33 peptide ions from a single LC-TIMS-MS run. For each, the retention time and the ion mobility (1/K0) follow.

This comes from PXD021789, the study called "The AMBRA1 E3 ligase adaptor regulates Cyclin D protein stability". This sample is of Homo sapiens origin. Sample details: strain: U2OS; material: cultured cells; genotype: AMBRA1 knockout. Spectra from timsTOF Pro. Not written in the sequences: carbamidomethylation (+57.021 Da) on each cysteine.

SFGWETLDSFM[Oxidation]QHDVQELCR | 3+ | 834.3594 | 27.1 min | 0.957
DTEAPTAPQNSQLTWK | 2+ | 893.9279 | 16.6 min | 1.103
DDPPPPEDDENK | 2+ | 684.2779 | 2.3 min | 0.916
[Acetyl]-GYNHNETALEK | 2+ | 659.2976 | 14.7 min | 0.962
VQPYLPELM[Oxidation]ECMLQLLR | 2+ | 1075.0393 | 38.6 min | 1.228
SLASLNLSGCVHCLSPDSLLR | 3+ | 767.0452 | 27.6 min | 0.935
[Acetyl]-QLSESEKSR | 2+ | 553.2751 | 14.0 min | 0.877
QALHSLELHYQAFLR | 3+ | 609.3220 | 22.2 min | 0.916
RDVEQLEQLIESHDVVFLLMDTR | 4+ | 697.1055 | 37.1 min | 0.932
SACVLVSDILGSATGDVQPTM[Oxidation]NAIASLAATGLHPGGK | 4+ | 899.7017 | 36.8 min | 1.149
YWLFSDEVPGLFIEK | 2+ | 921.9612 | 36.4 min | 1.158
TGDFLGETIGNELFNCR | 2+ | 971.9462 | 29.6 min | 1.162
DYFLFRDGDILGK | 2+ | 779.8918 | 26.9 min | 1.054
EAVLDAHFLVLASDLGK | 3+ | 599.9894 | 30.4 min | 0.881
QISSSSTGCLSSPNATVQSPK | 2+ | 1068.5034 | 12.9 min | 1.210
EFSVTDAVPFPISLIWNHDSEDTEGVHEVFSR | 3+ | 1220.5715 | 38.2 min | 1.132
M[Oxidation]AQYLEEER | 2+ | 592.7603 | 8.2 min | 0.919
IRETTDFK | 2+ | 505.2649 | 4.9 min | 0.871
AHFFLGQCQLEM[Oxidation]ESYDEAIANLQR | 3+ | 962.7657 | 27.6 min | 1.032
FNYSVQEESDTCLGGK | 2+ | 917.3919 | 16.1 min | 1.110
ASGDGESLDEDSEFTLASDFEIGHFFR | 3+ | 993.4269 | 34.0 min | 1.151
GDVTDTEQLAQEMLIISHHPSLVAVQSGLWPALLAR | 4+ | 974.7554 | 40.0 min | 1.077
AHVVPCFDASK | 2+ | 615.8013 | 11.2 min | 0.924
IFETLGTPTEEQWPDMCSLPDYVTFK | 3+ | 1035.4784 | 34.6 min | 1.063
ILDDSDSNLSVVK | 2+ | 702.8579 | 15.3 min | 0.990
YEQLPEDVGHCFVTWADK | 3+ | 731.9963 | 24.4 min | 0.911
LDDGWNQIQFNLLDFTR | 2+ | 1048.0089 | 36.4 min | 1.196
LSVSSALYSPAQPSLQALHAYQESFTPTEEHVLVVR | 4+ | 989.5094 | 30.9 min | 1.179
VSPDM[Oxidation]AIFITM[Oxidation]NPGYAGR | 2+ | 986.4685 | 22.1 min | 1.171
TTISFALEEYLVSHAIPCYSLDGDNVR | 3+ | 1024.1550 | 37.1 min | 1.063
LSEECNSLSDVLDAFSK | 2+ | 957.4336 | 29.7 min | 1.155
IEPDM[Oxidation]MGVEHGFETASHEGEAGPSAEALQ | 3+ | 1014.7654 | 21.9 min | 1.064
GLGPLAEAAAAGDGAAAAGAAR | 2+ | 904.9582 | 20.9 min | 1.123